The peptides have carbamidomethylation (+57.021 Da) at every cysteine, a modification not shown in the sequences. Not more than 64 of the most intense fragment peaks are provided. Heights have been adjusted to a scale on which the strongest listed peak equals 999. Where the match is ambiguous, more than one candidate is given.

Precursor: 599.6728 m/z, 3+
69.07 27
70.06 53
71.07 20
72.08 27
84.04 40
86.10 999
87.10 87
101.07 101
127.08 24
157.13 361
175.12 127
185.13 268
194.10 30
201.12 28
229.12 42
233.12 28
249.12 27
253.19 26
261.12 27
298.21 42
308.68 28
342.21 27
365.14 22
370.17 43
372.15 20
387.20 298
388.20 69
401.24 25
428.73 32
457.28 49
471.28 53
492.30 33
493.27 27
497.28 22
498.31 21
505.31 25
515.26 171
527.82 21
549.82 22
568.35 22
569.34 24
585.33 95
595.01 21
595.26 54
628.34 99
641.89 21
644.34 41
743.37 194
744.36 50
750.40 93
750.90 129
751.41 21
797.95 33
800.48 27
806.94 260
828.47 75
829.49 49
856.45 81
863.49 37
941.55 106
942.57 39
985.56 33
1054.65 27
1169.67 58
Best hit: ALINRPYILDLQPDR
Match confidence: near certain
PTMs: none
Calculated monoisotopic mass: 1795.9945 Da
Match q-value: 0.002
Source protein: Poly(3-hydroxyalkanoate) polymerase subunit PhaC (phaC, I3R9Z4)
Organism: Haloferax mediterranei
Neutral mass: 1795.997 Da
Termini: one end was not made by the enzyme
Order not shown by the fragments: N4-R5, P6-Y7, P13-D14
Ion assignments: 175.12 is y1; 387.20 is y3; 515.26 is y4; 628.34 is y5; 743.37 is y6; 856.45 is y7; 428.73 is y7++; 750.40 is y12++; 806.94 is y13++; 863.49 is y14++; 185.13 is b2; 298.21 is b3; 568.35 is b5; 828.47 is b7; 941.55 is b8; 471.28 is b8++; 1054.65 is b9; 527.82 is b9++; 1169.67 is b10; 585.33 is b10++; 641.89 is b11++; 370.17 is y3-NH3; 249.12 is y4-H2O++; 797.95 is y13-H2O++; 157.13 is a2; 800.48 is a7; 70.06 is immonium P; 84.04 is immonium Q-NH3; 86.10 is immonium L/I; 101.07 is immonium Q; 87.10 is immonium L/I iso1; 750.90 is y12++ iso1

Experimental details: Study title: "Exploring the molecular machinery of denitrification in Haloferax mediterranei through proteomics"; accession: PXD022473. The sample derives from Haloferax mediterranei ATCC 33500. Experimental condition: strain: R-4 (ATCC 33500); material: membrane fraction (detergent micelles); genotype: wild type; treatment: anaerobic with 50 mM nitrate (denitrifying); time: 6 days anaerobic incubation; medium: 20% salt water with 0.5% yeast extract; extract: Triton X-100 solubilised membrane proteins; method: reversed-phase peptide LC, positive ESI QTOF, Auto MS/MS. Protease for the digest: trypsin. Note that fragmentation was by CID.